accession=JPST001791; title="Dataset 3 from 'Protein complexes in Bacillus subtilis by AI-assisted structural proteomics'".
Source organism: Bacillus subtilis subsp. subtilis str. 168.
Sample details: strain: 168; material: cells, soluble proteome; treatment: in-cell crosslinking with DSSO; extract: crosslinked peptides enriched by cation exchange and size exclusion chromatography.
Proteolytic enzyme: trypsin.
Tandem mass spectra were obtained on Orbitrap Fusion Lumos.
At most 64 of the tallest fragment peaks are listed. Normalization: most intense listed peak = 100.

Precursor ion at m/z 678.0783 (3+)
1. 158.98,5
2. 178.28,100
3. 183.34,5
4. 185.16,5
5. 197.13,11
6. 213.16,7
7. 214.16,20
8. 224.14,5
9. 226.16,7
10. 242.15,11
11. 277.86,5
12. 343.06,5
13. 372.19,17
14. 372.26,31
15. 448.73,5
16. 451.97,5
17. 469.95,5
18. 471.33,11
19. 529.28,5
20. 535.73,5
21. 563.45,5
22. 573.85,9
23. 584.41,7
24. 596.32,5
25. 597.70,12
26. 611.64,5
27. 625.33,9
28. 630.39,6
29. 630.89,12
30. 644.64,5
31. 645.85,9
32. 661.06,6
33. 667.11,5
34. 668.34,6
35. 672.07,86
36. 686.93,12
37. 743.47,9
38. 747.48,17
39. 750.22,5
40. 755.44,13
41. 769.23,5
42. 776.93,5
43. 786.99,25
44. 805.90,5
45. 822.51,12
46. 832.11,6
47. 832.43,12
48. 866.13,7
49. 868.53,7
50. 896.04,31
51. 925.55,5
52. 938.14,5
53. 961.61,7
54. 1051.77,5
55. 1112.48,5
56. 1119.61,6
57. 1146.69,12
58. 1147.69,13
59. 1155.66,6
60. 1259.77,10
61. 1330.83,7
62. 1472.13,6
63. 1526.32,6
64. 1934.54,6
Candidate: QIFASLLLGQTLYIVPKK
Chance of being right: 99%
Mods: none | Chemical formula: C98H162N22O24 | Monoisotopic mass: 2031.2132 Da | Mass error: -0.1 ppm | Share of listed intensity explained: 58% | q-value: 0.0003 | From protein: Surfactin synthase subunit 1 (srfAA, P27206) | Taxon: Bacillus subtilis | Measured neutral mass: 2031.213 Da | Order not fixed by the main ion series: Q1-I2, G9-Q10, T11-L12, P16-K18
Annotation: [(672.07, "precursor-H2O+++"), (896.04, "y16++"), (372.26, "y3"), (786.99, "y14++"), (214.16, "a2"), (747.48, "y6"), (372.19, "b3-NH3"), (1147.69, "y10 isotope"), (755.44, "b7-H2O"), (686.93, "y12++"), (1146.69, "y10"), (597.70, "y16+++"), (822.51, "y15++"), (242.15, "b2"), (197.13, "VP internal"), (471.33, "y4"), (1259.77, "y11"), (743.47, "y13++"), (573.85, "y10++"), (961.61, "y8"), (213.16, "IV internal"), (868.53, "b8-H2O"), (226.16, "PK internal"), (584.41, "y5"), (630.39, "y11++"), (529.28, "b5-H2O"), (925.55, "b9-H2O"), (224.14, "b2-H2O"), (185.16, "IV-CO internal")]